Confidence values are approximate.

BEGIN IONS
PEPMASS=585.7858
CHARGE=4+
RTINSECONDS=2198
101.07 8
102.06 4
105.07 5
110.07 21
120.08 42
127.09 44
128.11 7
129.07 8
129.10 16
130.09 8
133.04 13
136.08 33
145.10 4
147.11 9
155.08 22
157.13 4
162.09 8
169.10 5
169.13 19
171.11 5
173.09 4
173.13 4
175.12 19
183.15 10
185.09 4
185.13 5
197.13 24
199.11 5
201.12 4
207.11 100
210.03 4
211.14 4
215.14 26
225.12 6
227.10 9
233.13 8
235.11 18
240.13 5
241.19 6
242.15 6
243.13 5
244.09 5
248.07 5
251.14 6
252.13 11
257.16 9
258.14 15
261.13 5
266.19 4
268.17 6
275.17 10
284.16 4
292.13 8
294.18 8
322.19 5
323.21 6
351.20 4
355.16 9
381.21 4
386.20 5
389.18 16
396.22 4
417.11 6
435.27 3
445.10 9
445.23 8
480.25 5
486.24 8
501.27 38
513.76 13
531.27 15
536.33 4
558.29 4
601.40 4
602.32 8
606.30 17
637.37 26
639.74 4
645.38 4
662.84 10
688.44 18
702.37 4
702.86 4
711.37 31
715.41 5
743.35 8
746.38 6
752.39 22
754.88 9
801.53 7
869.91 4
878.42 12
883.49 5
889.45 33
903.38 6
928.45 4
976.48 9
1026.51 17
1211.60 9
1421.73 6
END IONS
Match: SFGPPVSC(+57.02)SPLGQHHDTTLFR
Confidence in the match: confident
Calculated mass: 2339.1117 Da | Precursor error: +1.0 ppm | Intensity explained: 63% | Cleavages seen: 17 of 20 | Stretches of unproven order: S1-F2, S7-C8, G12-Q13
Fragment assignments: 101.07 (imm. Q); 110.07 (imm. H); 120.08 (imm. F); 127.09 (int(GP-CO)); 133.04 (imm. C(cam)); 155.08 (int(GP)); 169.13 (int(PV-CO)); 171.11 (int(LG)); 175.12 (y1); 183.15 (int(PL-CO)); 185.09 (int(SP)); 197.13 (int(PV)); 207.11 (a2); 211.14 (int(PL)); 215.14 (int(TL)); 235.11 (b2); 248.07 (int(SC(+57.02))); 252.13 (int(GPP)); 268.17 (int(PLG)); 284.16 (int(PVS)); 292.13 (b3); 294.18 (int(PPV)); 322.19 (y2); 351.20 (int(GPPV)); 381.21 (int(PPVS)); 389.18 (b4); 396.22 (int(PLGQ)); 435.27 (y3); 445.23 (y7++); 486.24 (b5); 513.76 (y8++); 536.33 (y4); 606.30 (y10++); 637.37 (y5); 662.84 (y11++); 702.86 (y12-NH3++); 711.37 (y12++); 752.39 (y6); 754.88 (y13++); 869.91 (y15-NH3++); 878.42 (y15++); 889.45 (y7); 976.48 (y17++); 1026.51 (y8); 1211.60 (y10); 1421.73 (y12)

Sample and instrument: The sample analysed here came from Homo sapiens. Sample details: material: ejaculated spermatozoa. Digestion enzyme: trypsin. Ions fragmented via HCD.